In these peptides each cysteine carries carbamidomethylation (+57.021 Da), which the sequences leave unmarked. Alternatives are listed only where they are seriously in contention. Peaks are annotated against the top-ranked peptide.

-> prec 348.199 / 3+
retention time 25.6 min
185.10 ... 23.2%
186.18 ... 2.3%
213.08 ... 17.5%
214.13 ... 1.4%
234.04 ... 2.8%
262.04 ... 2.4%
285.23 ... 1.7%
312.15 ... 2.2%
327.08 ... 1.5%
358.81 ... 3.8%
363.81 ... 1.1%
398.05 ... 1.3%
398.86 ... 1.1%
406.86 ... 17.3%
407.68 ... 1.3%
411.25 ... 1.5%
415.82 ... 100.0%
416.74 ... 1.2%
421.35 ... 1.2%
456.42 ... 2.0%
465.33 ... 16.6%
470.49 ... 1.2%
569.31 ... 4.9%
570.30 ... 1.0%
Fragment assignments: a2 185.10, b2 213.08, y2 312.15, y6²⁺ 358.81, y7-H2O²⁺ 406.86, y7²⁺ 415.82, y8²⁺ 465.33, y5 569.31, y5 13C 570.30
Putative peptide: LVNFGTVHR
Reliability: 0.99
Cleavages seen: 5 of 8
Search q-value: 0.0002
Protein: Haloalkane dehalogenase 1 (dhmA1, P9WMS3)
Species: Mycobacterium tuberculosis
Observed mass: 1041.575 Da
Order not shown by the fragments: G5-V7, H8-R9

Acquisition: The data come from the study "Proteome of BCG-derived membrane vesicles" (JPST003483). The sample comes from Mycobacterium tuberculosis variant bovis BCG. Experimental condition: strain: BCG; material: membrane vesicles; extract: SDS-PAGE in-gel tryptic digest. For digestion, trypsin was used. Instrument used: LTQ Orbitrap Velos Pro. Fragments were measured at unit resolution, so match them within 0.5 m/z.